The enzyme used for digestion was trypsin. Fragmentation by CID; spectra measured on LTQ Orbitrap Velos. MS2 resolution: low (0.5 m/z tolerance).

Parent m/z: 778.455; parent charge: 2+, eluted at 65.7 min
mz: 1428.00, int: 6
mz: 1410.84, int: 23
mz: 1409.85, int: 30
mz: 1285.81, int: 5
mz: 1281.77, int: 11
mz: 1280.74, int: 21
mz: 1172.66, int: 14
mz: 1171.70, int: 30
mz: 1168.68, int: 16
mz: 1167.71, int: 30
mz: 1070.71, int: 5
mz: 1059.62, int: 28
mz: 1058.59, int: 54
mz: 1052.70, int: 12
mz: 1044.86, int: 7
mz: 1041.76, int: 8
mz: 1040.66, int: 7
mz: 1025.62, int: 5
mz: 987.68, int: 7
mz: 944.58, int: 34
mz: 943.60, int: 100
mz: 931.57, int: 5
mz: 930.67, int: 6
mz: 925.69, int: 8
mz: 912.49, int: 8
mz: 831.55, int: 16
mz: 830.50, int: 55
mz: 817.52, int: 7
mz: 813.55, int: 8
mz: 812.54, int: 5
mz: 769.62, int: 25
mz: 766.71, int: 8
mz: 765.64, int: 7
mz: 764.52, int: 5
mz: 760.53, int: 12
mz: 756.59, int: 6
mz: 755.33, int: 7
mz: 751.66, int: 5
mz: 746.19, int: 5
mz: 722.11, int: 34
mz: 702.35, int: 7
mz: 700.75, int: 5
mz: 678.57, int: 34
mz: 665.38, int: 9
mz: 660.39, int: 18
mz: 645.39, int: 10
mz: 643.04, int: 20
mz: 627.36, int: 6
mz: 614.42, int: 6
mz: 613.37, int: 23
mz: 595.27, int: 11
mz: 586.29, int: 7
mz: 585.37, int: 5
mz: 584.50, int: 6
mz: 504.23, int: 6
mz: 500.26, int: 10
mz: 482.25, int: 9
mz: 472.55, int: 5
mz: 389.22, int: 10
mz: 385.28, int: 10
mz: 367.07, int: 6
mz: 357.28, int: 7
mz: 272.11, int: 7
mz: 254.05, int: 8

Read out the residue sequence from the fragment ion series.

The precursor, m/z 778.455 with charge state 2+, has neutral mass 1554.895 Da.

y ions, from the C-terminus, starting at water plus a proton (19.018):
y? 389.22: +370.20 = unidentified residues
y? 504.23: +115.01 = D
y? 660.39: +156.16 = R
y? 830.50: +170.11 = a gap that fits A + V, or G + L/I (order open)
y? 943.60: +113.10 = L/I
y? 1058.59: +114.99 = D
y? 1171.70: +113.11 = L/I
From the end of the y ladder to the whole peptide (MH+): 384.20 = unidentified residues

Beginning at a proton (1.007), read the b ions from the N-terminus:
b? 272.11: +271.10 = a gap that fits D + R (order open)
b? 385.28: +113.17 = L/I
b? 613.37: +228.09 = a gap that fits D + L/I, or E + V, or M + P, or N + N (order open)
b? 1052.70: +439.33 = unidentified residues
b? 1167.71: +115.01 = D
b? 1280.74: +113.03 = L/I
b? 1409.85: +129.11 = E
Whole peptide (MH+, less water) minus the last b ion: 128.04 = K/Q

From these steps alone: [gap 271.10]LLDL[gap 170.11]RDLE(K/Q). L = Leu or Ile.

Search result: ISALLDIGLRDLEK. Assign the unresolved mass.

- ISA: calculated 271.153, observed 271.10
- GL: calculated 170.106, observed 170.11
Total: 1554.898 Da calculated, 1554.895 Da from the precursor.

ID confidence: very strong
Explained peaks: 389.22 y(3) | 504.23 y(4) | 660.39 y(5) | 830.50 y(7) | 943.60 y(8) | 1058.59 y(9) | 1171.70 y(10) | 586.29 y(10)^2+ | 643.04 y(11)^2+ | 678.57 y(12)^2+ | 722.11 y(13)^2+ | 272.11 b(3) | 385.28 b(4) | 613.37 b(6) | 1052.70 b(10) | 1167.71 b(11) | 1280.74 b(12) | 1409.85 b(13) | 756.59 y(6)-NH3 | 812.54 y(7)-H2O | 813.55 y(7)-NH3 | 1040.66 y(9)-H2O | 254.05 b(3)-H2O | 595.27 b(6)-H2O | 357.28 a(4) | 769.62 prec-H2O^2+ | 614.42 b(6) M+1 | 831.55 y(7) M+1 | 944.58 y(8) M+1 | 1059.62 y(9) M+1 | 1168.68 b(11) M+1 | 1172.66 y(10) M+1 | 1281.77 b(12) M+1 | 1410.84 b(13) M+1